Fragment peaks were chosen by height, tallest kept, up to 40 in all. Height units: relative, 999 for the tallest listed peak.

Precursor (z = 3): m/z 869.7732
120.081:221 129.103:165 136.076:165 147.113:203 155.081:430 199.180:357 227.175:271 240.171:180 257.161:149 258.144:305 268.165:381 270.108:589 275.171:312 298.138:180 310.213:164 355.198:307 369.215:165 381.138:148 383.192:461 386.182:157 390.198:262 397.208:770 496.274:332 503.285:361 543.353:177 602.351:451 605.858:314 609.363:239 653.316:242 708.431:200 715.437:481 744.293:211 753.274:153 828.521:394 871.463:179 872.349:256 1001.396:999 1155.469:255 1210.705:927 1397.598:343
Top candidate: TFHGEGDQEPGLEPGDIIIVLDQK
ID confidence: 99%
Modified residues: none | Elemental formula: C115H179N29O40 | Calculated monoisotopic mass: 2606.2864 Da | Precursor mass error: +4.4 ppm | Share of listed intensity explained: 82% | Backbone bonds with an ion: 13 of 23 | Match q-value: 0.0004 | Species: Homo sapiens | Cleavage: one end was not made by the enzyme | Stretches of unproven order: T1-H3, G4-D7, P10-G11, L12-E13, P14-I17
Peak assignments: y1 (147.11), y2 (275.17), y3 (390.20), y4 (503.29), y5 (602.35), y6 (715.44), y7 (828.52), y11 (1210.71), y11^2 (605.86), b3 (386.18), b7 (744.29), b8 (872.35), b9 (1001.40), b11 (1155.47), b13 (1397.60), y1-H2O (129.10), y2-H2O (257.16), y2-NH3 (258.14), internal PG (155.08), internal II-CO (199.18), internal II (227.18), internal PGL (268.17), internal PGD (270.11), internal PGDI (383.19), internal EPGL (397.21), internal PGDII (496.27), internal PGDIII (609.36), F immonium (120.08)

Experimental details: Origin (species): Homo sapiens. Sample conditions: strain: HBMEC (human brain microvascular endothelial cells). Digestion of the proteins employed trypsin. Run on Q Exactive HF, fragmented with HCD.